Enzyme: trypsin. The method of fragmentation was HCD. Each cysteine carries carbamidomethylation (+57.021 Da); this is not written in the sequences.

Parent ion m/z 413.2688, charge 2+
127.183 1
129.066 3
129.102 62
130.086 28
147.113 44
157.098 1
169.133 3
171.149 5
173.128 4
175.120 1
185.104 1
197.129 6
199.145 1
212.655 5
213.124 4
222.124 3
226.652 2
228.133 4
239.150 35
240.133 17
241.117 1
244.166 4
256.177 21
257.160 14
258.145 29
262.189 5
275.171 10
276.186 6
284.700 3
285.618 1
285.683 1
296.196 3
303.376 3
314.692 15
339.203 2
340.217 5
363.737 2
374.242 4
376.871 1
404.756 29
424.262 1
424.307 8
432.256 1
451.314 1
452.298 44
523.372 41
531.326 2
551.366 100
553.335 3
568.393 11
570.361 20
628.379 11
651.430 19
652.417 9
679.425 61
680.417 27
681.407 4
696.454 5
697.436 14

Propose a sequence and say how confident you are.
* VRPVVQK: high, 98%

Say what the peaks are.
m/z 147.113: y1+ +K
m/z 275.171: y2+ +Q
m/z 374.242: y3+ +V
m/z 570.361: y5+ +PV
m/z 285.683: y5++
m/z 363.737: y6++ +R
m/z 256.177: b2+ +VR
m/z 452.298: b4+ +PV
m/z 226.652: b4++
m/z 551.366: b5+ +V
m/z 276.186: b5++
m/z 679.425: b6+ +Q
m/z 340.217: b6++
m/z 129.102: y1-H2O+
m/z 130.086: y1-NH3+
m/z 257.160: y2-H2O+
m/z 258.145: y2-NH3+
m/z 553.335: y5-NH3+
m/z 239.150: b2-NH3+
m/z 523.372: a5+
m/z 651.430: a6+
m/z 404.756: prec-NH3++
m/z 169.133: int PV-CO
m/z 171.149: int VV-CO
m/z 197.129: int PV
m/z 199.145: int VV
m/z 228.133: int VQ
m/z 296.196: int PVV

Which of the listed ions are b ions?
b2, b4, b5 and b6.

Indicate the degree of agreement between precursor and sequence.
Theory gives m/z 413.2689; the error is then -0.2 ppm.

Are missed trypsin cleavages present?
There are none.